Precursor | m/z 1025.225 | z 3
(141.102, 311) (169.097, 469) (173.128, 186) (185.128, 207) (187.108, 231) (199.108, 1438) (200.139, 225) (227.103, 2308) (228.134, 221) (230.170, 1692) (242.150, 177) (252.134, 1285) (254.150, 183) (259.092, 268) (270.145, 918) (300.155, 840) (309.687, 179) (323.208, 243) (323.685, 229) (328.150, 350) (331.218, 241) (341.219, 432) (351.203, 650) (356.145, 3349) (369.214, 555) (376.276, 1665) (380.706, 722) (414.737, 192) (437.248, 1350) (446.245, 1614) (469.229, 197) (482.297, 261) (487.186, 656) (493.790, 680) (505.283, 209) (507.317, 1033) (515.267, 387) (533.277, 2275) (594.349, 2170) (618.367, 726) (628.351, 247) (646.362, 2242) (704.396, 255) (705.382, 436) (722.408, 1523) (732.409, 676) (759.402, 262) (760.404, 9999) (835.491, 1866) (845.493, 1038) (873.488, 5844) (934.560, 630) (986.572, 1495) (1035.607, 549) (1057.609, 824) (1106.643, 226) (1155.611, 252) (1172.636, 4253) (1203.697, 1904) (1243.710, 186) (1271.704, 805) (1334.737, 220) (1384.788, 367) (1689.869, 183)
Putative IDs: {"(+229.16)-TDSINILADVLPEEMPATVLQSMK(+229.16)": "99%"}
Modifications: a TMT 6/10/11-plex tag on the N-terminus and a TMT 6/10/11-plex tag on K24 | Chemical formula: C129[13C]8H231N29[15N]2O43S2 | Explained intensity: 92% | Bond coverage: 21 of 23 | Source protein: Striatin interacting protein 2 (Strip2, A0A8I6G7M4) | Position in protein: 545-568 | Species: Rattus norvegicus | Observed mass: 3072.653 Da
Peaks accounted for: PA-CO internal = 141.102, PA internal = 169.097, LA internal = 185.128, PE-CO internal = 199.108, IN-CO internal = 200.139, PE internal = 227.103, IN internal = 228.134, intact tag = 230.170, LQ internal = 242.150, PAT-H2O internal = 252.134, EE internal = 259.092, PAT internal = 270.145, LAD internal = 300.155, b1+ = 331.218, INI internal = 341.219, PEE internal = 356.145, PATV internal = 369.214, y1+ = 376.276, b2+ = 446.245, LPEE internal = 469.229, PATVL internal = 482.297, PEEM internal = 487.186, a3+ = 505.283, y2+ = 507.317, b3-H2O+ = 515.267, b3+ = 533.277, y3+ = 594.349, a4+ = 618.367, b4-H2O+ = 628.351, b4+ = 646.362, y4-H2O+ = 704.396, y4-NH3+ = 705.382, y4+ = 722.408, a5+ = 732.409, b5+ = 760.404, y5+ = 835.491, a6+ = 845.493, b6+ = 873.488, y6+ = 934.560, b7+ = 986.572, y7+ = 1035.607, b8+ = 1057.609, y8+ = 1106.643, b9-NH3+ = 1155.611, b9+ = 1172.636, y9+ = 1203.697, a10+ = 1243.710, b10+ = 1271.704, y10+ = 1334.737, b11+ = 1384.788, y13+ = 1689.869

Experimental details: Sample source (organism): Rattus norvegicus. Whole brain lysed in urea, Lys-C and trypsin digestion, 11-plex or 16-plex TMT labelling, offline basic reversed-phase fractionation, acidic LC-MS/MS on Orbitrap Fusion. Protein cleavage by trypsin. The instrument in this experiment was Orbitrap Fusion; ions were fragmented by HCD.